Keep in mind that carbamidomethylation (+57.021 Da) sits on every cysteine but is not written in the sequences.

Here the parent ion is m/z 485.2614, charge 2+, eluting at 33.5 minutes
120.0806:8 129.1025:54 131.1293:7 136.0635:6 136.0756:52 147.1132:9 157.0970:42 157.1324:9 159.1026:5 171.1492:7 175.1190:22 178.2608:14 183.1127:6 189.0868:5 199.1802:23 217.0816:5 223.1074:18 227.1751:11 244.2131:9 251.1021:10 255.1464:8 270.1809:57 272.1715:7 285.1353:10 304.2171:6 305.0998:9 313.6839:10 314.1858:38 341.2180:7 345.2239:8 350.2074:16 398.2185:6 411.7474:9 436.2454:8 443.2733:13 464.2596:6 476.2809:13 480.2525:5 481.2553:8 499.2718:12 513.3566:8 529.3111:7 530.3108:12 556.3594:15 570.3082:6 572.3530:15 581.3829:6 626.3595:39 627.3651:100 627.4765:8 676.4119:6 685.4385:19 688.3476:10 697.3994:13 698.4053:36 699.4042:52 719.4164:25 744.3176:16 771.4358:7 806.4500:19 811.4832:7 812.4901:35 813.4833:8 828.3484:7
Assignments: 175.12 y1 +R; 272.17 y2 +P; 443.27 y3 +K[Carbamyl]; 556.36 y4 +L; 719.42 y5 +Y; 806.45 y6 +S; 251.10 b2 +YS; 255.15 y2-NH3; 223.11 a2; 136.08 Imm-Y
Shortlist:
1. YSYLK[Carbamyl]PR (confidence 75%)
Measured neutral mass: 968.508 Da

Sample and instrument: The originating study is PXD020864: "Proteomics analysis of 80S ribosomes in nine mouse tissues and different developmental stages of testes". Organism of origin: Mus musculus. Recorded for this sample: material: kidney; time: adult; extract: 80S ribosome (monosome) proteins. Proteins were cut into peptides with trypsin. The spectra come from Orbitrap Fusion Lumos, and fragmentation was by HCD.